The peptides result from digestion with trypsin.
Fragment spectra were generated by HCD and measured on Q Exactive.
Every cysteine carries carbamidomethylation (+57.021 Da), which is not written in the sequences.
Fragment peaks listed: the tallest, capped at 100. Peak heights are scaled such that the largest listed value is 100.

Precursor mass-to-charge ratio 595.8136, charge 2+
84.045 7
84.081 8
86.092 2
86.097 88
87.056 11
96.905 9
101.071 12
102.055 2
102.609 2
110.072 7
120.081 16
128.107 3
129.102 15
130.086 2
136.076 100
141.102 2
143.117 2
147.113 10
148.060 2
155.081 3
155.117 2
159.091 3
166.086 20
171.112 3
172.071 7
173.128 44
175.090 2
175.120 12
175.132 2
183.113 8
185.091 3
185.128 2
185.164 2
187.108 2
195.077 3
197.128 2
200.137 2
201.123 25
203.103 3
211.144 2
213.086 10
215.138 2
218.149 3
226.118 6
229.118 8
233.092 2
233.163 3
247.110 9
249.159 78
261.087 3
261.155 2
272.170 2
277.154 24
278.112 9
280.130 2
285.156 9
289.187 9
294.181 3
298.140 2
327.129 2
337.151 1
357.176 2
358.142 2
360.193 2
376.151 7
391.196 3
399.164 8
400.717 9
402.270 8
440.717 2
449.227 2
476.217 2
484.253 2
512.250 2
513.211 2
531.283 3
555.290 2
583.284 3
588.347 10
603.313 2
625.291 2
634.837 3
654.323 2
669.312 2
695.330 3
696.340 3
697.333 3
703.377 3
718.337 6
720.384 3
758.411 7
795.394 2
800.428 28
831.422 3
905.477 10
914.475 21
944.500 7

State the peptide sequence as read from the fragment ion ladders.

The precursor ion (m/z 595.8136, charge 2+) has a neutral mass of 1189.613 Da.

y ions in order from the C-terminus, measured from water plus a proton (19.018):
y1 147.113: +128.095 = K
y2 218.149: +71.036 = A
y3 289.187: +71.038 = A
y4 402.270: +113.083 = L/I
y5 588.347: +186.077 = W
y6 703.377: +115.030 = D
y7 800.428: +97.051 = P
y8 914.475: +114.047 = N
Subtract the last y ion from the whole peptide (MH+): 276.14 = a mass that would fit L/I + Y

b fragments, read from the N-terminus, starting with one proton (1.007):
b2 277.154: +276.147 = a mass that would fit L/I + Y
b3 391.196: +114.042 = N

That gives {276.147}NPDWLAAK; these steps do not settle the rest. I and L are not distinguished.

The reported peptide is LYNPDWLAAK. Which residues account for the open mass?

- LY: calculated 276.147, observed 276.147
The peptide's calculated mass is 1189.613 Da.

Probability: 99%
Identified fragments: imm K-NH3 84.08 | imm L/I 86.10 | imm N 87.06 | y1-H2O 129.10 | y1-NH3 130.09 | imm Y 136.08 | y1 147.11 | imm W 159.09 | internal-PD-CO 185.09 | internal-LA 185.13 | y2-NH3 201.12 | internal-PD 213.09 | y2 218.15 | a2 249.16 | b2 277.15 | internal-YN 278.11 | y3 289.19 | internal-NPD 327.13 | b3 391.20 | internal-PDW 399.16 | y7 2+ 400.72 | y4 402.27 | y8-NH3 2+ 449.23 | internal-PDWL 512.25 | internal-NPDW 513.21 | internal-PDWLA 583.28 | y5 588.35 | internal-PDWLAA 654.32 | y6 703.38 | y7 800.43 | y8 914.48